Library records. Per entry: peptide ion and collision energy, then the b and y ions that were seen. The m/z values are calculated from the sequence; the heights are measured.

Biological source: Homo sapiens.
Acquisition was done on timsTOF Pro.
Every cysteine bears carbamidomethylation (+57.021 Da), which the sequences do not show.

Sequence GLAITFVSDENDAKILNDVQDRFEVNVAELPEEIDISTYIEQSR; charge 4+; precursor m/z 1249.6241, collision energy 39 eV
390.210 -> I=33 [y3]
456.282 -> I=35 [b5]
519.252 -> I=41 [y4]
632.336 -> I=25 [y5]
702.419 -> I=49 [b7]
789.451 -> I=37 [b8]
795.400 -> I=62 [y6]
840.410 -> I=100 [y14++]
896.447 -> I=36 [y7]
983.479 -> I=36 [y8]
1072.547 -> I=58 [b20++]
1096.563 -> I=13 [y9]
1130.061 -> I=41 [b21++]
1208.111 -> I=5 [b22++]
1395.701 -> I=27 [b25++]
1658.838 -> I=22 [b30++]

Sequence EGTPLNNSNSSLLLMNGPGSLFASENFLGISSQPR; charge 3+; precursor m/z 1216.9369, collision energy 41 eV
487.262 -> I=76 [y4]
498.256 -> I=44 [b5]
574.294 -> I=49 [y5]
726.342 -> I=44 [b7]
744.400 -> I=57 [y7]
982.497 -> I=53 [y19++]
1161.581 -> I=73 [y22++]
1214.565 -> I=48 [b12]
1218.123 -> I=100 [y23++]
1327.649 -> I=26 [b13]
1334.670 -> I=36 [y12]

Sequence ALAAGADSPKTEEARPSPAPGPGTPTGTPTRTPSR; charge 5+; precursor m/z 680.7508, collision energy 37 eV
359.204 -> I=49 [y3]
455.261 -> I=38 [b6]
585.815 -> I=72 [y11++]
636.339 -> I=100 [y12++]
664.849 -> I=55 [y13++]
741.887 -> I=66 [y15++]
783.400 -> I=64 [b16++]
790.413 -> I=65 [y16++]
874.458 -> I=71 [y18++]
875.442 -> I=41 [b18++]
915.501 -> I=77 [y8]
966.500 -> I=51 [y20++]
972.522 -> I=15 [y9]
987.998 -> I=44 [b21++]
1170.623 -> I=16 [y11]
1241.601 -> I=34 [b13]

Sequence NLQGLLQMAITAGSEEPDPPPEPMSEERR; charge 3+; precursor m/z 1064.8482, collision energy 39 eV
228.134 -> I=21 [b2]
356.193 -> I=50 [b3]
413.214 -> I=48 [b4]
526.298 -> I=24 [b5]
639.382 -> I=34 [b6]
662.819 -> I=100 [y11++]
767.441 -> I=25 [b7]
768.859 -> I=57 [y13++]
1082.603 -> I=29 [b10]
1334.123 -> I=48 [y24++]
1390.665 -> I=18 [y25++]